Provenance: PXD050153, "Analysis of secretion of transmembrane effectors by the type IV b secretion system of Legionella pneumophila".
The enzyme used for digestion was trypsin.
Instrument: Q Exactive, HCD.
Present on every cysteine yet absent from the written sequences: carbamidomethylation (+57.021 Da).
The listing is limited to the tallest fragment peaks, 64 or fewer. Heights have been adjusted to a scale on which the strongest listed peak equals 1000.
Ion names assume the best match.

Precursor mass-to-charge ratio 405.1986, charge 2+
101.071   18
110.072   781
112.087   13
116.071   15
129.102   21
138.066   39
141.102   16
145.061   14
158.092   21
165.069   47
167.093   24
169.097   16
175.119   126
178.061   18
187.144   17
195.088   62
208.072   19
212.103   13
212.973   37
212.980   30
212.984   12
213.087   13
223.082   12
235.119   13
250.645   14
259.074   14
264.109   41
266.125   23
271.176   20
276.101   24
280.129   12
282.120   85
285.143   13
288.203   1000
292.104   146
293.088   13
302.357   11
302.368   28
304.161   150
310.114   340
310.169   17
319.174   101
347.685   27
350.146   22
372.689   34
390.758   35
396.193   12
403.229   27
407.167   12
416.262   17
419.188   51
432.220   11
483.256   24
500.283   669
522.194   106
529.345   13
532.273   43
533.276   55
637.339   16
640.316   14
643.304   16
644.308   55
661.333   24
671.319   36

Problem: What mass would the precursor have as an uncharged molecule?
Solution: 808.383 Da, where the mass equals 2 times (m/z − 1.00728).

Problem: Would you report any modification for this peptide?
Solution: No, none to report.

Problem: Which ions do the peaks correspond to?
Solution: 175.119 = y1 | 288.203 = y2 | 403.229 = y3 | 500.283 = y4 | 250.645 = y4^2 | 637.339 = y5 | 319.174 = y5^2 | 347.685 = y6^2 | 310.114 = b3 | 407.167 = b4 | 522.194 = b5 | 158.092 = y1-NH3 | 271.176 = y2-NH3 | 483.256 = y4-NH3 | 310.169 = y5-H2O^2 | 292.104 = b3-H2O | 145.061 = a2 | 282.120 = a3 | 396.193 = p-H2O^2 | 167.093 = int GH-CO | 195.088 = int GH | 213.087 = int PD | 235.119 = int HP | 350.146 = int HPD | 110.072 = H immonium | 112.087 = R-NH3 immonium

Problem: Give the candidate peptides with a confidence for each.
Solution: DGHPDLR, high

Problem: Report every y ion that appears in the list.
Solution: y1, y2, y3, y4, y5 and y6.

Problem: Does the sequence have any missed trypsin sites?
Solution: None present.

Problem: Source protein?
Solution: NADH-quinone oxidoreductase subunit C (nuoC, Q5ZRU0), residues 155 to 161.

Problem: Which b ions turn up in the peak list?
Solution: b3, b4 and b5.